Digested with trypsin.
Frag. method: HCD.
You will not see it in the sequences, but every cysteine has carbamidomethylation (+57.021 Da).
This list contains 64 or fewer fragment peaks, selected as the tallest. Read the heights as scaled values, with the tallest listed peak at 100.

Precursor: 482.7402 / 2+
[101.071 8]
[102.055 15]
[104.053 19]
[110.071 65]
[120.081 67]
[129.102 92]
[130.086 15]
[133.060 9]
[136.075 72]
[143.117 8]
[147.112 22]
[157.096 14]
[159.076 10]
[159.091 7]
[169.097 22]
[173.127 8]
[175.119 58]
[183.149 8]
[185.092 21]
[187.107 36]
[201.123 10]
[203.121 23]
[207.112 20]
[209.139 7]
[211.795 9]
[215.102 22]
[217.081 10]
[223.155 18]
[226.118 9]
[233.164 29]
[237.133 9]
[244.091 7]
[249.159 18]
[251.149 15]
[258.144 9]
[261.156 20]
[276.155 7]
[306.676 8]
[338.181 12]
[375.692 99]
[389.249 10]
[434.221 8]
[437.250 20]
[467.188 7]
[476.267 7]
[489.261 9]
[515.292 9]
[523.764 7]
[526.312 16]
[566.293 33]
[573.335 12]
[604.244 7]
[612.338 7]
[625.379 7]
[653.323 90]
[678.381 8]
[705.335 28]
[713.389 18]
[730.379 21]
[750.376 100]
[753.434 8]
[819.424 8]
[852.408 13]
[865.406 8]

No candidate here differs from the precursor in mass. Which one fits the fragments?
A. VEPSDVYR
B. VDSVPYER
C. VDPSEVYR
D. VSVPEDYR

The answer is C. Matches among the b and y ions: 4 for A, 5 for B, 9 for C and 4 for D.

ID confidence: very strong, 99%
What each peak is:
102.055 imm(E)
136.075 imm(Y)
175.119 y1
187.107 a2
215.102 b2
338.181 y2
375.692 y6^2
437.250 y3
566.293 y4
653.323 y5
750.376 y6
865.406 y7